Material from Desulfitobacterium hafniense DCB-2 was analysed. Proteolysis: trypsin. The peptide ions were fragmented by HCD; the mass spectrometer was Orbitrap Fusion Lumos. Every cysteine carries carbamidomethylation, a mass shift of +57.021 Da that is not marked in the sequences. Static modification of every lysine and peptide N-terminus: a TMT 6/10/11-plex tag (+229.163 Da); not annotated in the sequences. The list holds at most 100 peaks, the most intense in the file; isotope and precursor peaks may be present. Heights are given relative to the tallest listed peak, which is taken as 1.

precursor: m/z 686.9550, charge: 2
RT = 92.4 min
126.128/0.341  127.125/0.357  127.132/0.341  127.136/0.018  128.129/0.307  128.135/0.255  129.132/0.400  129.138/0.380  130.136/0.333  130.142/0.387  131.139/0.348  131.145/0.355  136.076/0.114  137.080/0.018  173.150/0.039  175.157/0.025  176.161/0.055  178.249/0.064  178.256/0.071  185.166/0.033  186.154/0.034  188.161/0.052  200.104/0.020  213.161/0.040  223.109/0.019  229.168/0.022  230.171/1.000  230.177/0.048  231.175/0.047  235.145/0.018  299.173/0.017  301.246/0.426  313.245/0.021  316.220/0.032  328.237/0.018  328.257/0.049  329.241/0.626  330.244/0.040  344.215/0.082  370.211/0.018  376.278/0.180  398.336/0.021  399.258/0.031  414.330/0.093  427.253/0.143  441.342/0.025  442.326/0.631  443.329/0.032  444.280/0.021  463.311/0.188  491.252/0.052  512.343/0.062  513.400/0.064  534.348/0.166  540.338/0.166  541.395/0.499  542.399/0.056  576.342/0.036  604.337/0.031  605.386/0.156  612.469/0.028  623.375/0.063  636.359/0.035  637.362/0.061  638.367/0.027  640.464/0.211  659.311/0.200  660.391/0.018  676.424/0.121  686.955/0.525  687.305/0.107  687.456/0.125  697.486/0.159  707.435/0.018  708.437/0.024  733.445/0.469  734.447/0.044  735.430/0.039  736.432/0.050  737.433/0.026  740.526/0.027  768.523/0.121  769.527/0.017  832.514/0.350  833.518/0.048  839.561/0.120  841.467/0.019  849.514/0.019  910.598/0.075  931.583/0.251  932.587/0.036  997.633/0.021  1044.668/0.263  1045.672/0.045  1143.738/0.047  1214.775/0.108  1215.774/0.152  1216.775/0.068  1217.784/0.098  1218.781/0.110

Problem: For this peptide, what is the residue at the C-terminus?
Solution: The residue is lysine (K).

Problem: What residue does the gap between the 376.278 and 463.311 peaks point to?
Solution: It works out to 87.033, which fits serine (S) (residue mass 87.032).

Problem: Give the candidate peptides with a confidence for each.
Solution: VIVVGAAASK (prob. 99%)

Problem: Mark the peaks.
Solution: tag ion = 230.171, b2 = 442.326, b1 = 329.241, prec 2+ = 686.955, b3 = 541.395, y6 = 733.445, a1 = 301.246, reporter ion = 129.132, reporter ion = 130.142, reporter ion = 129.138, reporter ion = 127.125, reporter ion = 131.145, y7 = 832.514, reporter ion = 131.139, reporter ion = 126.128, reporter ion = 127.132, reporter ion = 130.136, reporter ion = 128.129, y9 = 1044.668, reporter ion = 128.135, y8 = 931.583, b4 = 640.464, y2 = 463.311, y1 = 376.278, y3 = 534.348, b5 = 697.486, y4 = 605.386, prec 2+ iso1 = 687.456, b6 = 768.523, y5 = 676.424, b7 = 839.561, a2 = 414.330, b8 = 910.598, a3 = 513.400, b3 iso1 = 542.399, y7 iso1 = 833.518, tag ion iso1 = 231.175, y9 iso1 = 1045.672, y6 iso1 = 734.447, b1 iso1 = 330.244, internal IV = 213.161, y8 iso1 = 932.587, internal IV-CO = 185.166, b2 iso1 = 443.329, a4 = 612.469, a6 = 740.526, b9 = 997.633, internal GAA = 200.104, reporter ion = 127.136, b6 iso1 = 769.527, internal VGAA = 299.173

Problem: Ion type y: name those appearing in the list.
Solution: y1, y2, y3, y4, y5, y6, y7, y8 and y9.

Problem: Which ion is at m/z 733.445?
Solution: Assignment for m/z 733.445: y6, i.e. the last 6 residues (GAAASK), charge 1+.

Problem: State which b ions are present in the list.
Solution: b1, b2, b3, b4, b5, b6, b7, b8 and b9.

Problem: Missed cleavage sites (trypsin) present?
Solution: Missed sites: 0.